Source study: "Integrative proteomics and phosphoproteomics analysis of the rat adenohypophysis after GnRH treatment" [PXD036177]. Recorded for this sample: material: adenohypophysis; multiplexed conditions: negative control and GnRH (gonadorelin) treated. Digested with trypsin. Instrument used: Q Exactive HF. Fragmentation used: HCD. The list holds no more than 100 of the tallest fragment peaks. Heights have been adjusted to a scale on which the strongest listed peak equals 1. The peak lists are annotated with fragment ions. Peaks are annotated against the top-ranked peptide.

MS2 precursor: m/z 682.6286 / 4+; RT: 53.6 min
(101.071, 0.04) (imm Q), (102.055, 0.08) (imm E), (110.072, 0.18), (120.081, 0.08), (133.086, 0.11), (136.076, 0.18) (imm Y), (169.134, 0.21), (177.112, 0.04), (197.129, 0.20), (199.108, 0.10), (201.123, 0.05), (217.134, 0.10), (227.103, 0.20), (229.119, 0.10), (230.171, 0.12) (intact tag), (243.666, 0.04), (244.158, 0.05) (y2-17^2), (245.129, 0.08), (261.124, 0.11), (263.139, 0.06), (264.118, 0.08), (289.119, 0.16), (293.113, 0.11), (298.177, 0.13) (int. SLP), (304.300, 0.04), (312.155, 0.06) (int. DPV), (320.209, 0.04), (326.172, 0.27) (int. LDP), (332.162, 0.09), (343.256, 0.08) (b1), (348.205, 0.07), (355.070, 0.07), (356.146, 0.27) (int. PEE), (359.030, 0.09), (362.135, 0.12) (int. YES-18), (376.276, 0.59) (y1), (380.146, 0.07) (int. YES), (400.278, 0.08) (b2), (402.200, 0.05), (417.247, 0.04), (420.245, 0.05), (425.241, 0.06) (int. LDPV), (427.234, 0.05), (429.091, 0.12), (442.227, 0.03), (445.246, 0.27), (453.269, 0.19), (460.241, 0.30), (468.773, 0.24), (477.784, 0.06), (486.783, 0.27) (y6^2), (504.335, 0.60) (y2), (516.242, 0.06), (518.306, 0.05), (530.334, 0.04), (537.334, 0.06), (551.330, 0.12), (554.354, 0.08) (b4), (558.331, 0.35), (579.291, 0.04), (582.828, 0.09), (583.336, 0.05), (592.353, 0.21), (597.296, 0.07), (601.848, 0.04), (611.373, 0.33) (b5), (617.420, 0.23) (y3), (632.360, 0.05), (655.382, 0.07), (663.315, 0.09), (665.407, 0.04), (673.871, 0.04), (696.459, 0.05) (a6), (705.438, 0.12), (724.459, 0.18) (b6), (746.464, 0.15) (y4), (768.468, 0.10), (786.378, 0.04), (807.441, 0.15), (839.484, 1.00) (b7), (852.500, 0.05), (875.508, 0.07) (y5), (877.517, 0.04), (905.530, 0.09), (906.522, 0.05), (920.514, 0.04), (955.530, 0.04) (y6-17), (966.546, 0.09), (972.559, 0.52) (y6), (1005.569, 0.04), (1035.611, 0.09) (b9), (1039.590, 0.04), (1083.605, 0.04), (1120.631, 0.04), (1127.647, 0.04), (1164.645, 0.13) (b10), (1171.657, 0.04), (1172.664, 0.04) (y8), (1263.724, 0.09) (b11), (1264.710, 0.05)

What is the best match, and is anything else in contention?
[+229.1629]-LGPGGLDPVEVYESLPEELQK[+229.1629]
Conf.: confident, 99%
Other possibilities: nothing close

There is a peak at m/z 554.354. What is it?
The ion b4 accounts for m/z 554.354: the first 4 residues (LGPG), charge 1+.